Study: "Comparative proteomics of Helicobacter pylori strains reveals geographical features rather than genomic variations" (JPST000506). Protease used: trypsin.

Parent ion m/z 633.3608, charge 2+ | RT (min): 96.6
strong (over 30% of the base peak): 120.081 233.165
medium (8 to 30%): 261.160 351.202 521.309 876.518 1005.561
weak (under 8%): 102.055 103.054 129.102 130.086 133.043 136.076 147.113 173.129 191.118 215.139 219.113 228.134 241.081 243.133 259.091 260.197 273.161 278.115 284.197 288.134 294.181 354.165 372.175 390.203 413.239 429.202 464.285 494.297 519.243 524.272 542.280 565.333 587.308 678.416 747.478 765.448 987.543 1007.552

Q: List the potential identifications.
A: FIEELLGIGFK (99%)

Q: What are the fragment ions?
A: immonium E 102.06, immonium F 120.08, y1-18 129.10, y1-17 130.09, y1 147.11, int. IE-28 215.14, int. GIG 228.13, a2 233.17, int. EE-18 241.08, int. IE 243.13, int. EE 259.09, b2 261.16, int. LLG 284.20, y2 294.18, y3 351.20, int. IEE-18 354.17, int. IEE 372.18, b3 390.20, int. ELLG 413.24, y4 464.29, b4 519.24, y5 521.31, y7 747.48, y8 876.52, y9-18 987.54, y9 1005.56

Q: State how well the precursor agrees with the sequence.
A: m/z (calc) = 633.3606; error = +0.3 ppm.

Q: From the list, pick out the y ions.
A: y1, y2, y3, y4, y5, y7, y8 and y9.